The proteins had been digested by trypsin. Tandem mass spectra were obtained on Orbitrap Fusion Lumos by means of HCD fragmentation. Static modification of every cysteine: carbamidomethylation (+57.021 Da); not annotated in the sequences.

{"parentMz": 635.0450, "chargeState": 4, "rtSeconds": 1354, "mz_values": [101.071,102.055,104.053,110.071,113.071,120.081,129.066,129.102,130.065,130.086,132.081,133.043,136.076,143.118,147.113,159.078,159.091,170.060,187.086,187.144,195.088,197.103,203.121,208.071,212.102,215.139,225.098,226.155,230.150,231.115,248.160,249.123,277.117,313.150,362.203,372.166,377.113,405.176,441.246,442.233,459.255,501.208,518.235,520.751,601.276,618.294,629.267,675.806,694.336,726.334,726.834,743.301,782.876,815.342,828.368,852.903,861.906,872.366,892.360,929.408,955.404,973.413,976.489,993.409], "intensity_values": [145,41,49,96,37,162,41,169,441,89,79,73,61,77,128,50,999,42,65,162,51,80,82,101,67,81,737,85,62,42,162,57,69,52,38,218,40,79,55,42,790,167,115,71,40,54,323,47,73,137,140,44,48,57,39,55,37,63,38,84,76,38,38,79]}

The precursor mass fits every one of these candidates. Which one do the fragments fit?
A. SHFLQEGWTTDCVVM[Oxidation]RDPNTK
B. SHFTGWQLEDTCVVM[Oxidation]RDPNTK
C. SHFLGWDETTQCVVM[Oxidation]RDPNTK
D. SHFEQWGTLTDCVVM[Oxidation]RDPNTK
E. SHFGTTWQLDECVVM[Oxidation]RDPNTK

Candidate D.

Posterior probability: 99%
Fragment annotation:
101.071 imm Q
102.055 imm E
104.053 imm M
110.071 imm H
120.081 imm F
129.102 y1-H2O
130.086 y1-NH3
133.043 imm C(cam)
147.113 y1
159.078 internal GT
159.091 imm W
187.144 internal TL-CO
197.103 a2
212.102 internal PN
215.139 internal TL
225.098 b2
230.150 y2-H2O
248.160 y2
249.123 internal FE-CO
277.117 internal FE
313.150 internal PNT
362.203 y3
372.166 b3
377.113 internal TDC
405.176 internal FEQ
441.246 y4-H2O
442.233 y4-NH3
459.255 y4
501.208 b4
518.235 internal VM[Oxidation]RD
601.276 a5
618.294 y10++
629.267 b5
675.806 y11++
694.336 y12-CH4SO++
726.334 y12++
726.834 y12++ iso1
782.876 y13++
815.342 b6
852.903 y15-H2O++
861.906 y15++
872.366 b7
955.404 b8-H2O
973.413 b8
976.489 y8